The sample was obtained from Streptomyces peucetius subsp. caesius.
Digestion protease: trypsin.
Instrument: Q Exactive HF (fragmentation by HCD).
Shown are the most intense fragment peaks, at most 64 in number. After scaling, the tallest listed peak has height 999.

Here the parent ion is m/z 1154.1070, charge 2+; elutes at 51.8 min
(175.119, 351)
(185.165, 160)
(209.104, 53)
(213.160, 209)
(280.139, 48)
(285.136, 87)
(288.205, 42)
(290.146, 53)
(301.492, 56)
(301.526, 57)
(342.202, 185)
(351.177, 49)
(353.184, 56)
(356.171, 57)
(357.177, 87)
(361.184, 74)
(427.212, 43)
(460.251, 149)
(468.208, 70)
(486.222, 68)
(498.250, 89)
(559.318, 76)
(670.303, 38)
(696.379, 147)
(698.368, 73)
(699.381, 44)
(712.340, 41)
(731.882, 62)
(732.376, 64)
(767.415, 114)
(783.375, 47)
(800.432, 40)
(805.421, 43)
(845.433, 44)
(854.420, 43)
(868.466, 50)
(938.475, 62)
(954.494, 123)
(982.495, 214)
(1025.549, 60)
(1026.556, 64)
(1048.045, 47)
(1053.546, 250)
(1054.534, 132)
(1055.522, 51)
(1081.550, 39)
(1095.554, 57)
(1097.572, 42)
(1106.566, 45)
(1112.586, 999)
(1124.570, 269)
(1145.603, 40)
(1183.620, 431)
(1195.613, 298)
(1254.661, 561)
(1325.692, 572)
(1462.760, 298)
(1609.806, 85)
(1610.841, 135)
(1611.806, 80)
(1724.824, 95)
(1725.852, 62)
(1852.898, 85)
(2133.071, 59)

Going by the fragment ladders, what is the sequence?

For the precursor at m/z 1154.1070 in charge state 2+, the neutral mass is 2306.199 Da.

y-ion series, C-terminus onward, starting at 19.018 (water plus a proton):
y1 175.119: +156.101 = R
y2 290.146: +115.027 = D
y3 361.184: +71.038 = A
y4 460.251: +99.067 = V
y5 559.318: +99.067 = V
y6 696.379: +137.061 = H
y7 767.415: +71.036 = A
y8 868.466: +101.051 = T
y10 1112.586: +244.120 = a gap, perhaps F + P, or L/I + M
y11 1183.620: +71.034 = A
y12 1254.661: +71.041 = A
y13 1325.692: +71.031 = A
y14 1462.760: +137.068 = H
y? 1852.898: +390.138 = a stretch that the mass alone does not identify
From the last y ion to the whole peptide (MH+): 454.31 = a stretch that the mass alone does not identify

From a start of one proton (1.007), the b ions read from the N-terminal end:
b2 213.160: +212.153 = a gap, perhaps L/I + V
b3 342.202: +129.042 = E
b? 698.368: +356.166 = a stretch that the mass alone does not identify
b? 845.433: +147.065 = F
b? 982.495: +137.062 = H
b? 1053.546: +71.051 = A
b? 1124.570: +71.024 = A
b? 1195.613: +71.043 = A
b? 1611.806: +416.193 = a stretch that the mass alone does not identify
b? 2133.071: +521.265 = a stretch that the mass alone does not identify
Remaining mass between the last b ion and MH+ - H2O: 156.13 = R

Between the cleavages of b 342.202 and y 1852.898, by the precursor mass: 113.11 = L/I
Between the cleavages of b 698.368 and y 1852.898, by the precursor mass: 243.05 = a stretch that the mass alone does not identify

Reading, N- to C-terminus: [gap 212.153]EL[gap 243.05]FHAAA[gap 244.120]TAHVVADR (unresolved stretches are given as masses). Leu and Ile weigh the same, so both are written L.

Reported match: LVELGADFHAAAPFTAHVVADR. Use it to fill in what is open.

212.153 Da is LV, whose residues add up to 212.152.
243.05 Da is GAD, whose residues add up to 243.086.
244.120 Da is PF, whose residues add up to 244.121.
Peptide mass: 2306.181 Da (calculated).

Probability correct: 99%
Peak annotations:
y1: 175.119
a2: 185.165
internal HA: 209.104
b2: 213.160
internal HAA: 280.139
internal FH: 285.136
y2: 290.146
b3: 342.202
internal HAAA: 351.177
internal FHA: 356.171
internal LGAD: 357.177
y3: 361.184
internal FHAA: 427.212
y4: 460.251
y5: 559.318
y6: 696.379
b7: 698.368
y14^2+: 731.882
y7: 767.415
y15^2+: 805.421
b8: 845.433
y16-NH3^2+: 854.420
y8: 868.466
b9: 982.495
b10: 1053.546
y10-NH3: 1095.554
y21^2+: 1097.572
b11-H2O: 1106.566
y10: 1112.586
b11: 1124.570
precursor-NH3^2+: 1145.603
y11: 1183.620
b12: 1195.613
y12: 1254.661
y13: 1325.692
y14: 1462.760
y15: 1609.806
b16: 1611.806
y16: 1724.824
y18: 1852.898
b21: 2133.071